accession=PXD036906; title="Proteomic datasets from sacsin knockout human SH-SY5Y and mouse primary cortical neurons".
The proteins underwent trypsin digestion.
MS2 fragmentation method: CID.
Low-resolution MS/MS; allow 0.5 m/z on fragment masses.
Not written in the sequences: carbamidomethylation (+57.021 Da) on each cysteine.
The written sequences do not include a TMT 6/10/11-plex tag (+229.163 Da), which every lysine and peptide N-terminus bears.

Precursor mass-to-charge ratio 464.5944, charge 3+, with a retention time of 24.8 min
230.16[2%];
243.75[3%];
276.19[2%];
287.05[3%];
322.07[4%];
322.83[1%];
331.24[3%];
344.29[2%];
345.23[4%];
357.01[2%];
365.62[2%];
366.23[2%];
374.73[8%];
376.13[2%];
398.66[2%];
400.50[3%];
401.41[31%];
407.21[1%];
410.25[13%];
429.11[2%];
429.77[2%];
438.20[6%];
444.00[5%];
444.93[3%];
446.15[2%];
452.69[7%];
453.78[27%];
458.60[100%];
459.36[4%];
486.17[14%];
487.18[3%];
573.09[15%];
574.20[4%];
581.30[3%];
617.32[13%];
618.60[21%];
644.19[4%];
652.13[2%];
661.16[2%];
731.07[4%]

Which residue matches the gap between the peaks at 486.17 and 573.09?
The gap is 86.92, which matches serine (S), residue mass 87.03.

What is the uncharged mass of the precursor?
That works out to 1390.761 Da: (m/z − 1.00728) × 3.

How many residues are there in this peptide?
12 amino acid residues.

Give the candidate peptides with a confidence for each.
TATSASASPTLR [almost certain, 99%]

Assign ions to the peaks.
  374.73 b6++
  401.41 y8++ or b7-H2O++
  410.25 b7++
  453.78 b8++
  458.60 parent-H2O+++
  486.17 y4
  487.18 y4 13C
  573.09 y5
  574.20 y5 13C
  644.19 y6
  661.16 b5